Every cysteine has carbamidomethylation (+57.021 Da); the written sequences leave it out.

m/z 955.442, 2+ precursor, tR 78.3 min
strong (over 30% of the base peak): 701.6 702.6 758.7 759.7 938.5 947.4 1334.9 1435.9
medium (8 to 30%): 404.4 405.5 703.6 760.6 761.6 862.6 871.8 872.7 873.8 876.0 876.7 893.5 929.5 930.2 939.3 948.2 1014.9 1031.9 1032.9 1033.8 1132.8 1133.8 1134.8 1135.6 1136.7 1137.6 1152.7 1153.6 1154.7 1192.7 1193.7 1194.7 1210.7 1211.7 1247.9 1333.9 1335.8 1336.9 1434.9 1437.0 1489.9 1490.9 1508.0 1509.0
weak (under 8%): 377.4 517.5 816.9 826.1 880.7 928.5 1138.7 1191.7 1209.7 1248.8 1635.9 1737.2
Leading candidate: not identified
Precursor neutral mass: 1908.869 Da

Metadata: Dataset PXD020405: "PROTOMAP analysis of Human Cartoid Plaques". Material from Homo sapiens was analysed. Sample conditions: material: carotid atherosclerotic plaque tissue; clinical group: carotid atherosclerosis; method: SDS-PAGE in-gel tryptic digest, label-free LC-MS/MS; fraction: gel band 2. The proteins were cleaved with trypsin. Frag. method: CID. MS2 resolution: low (0.5 m/z tolerance).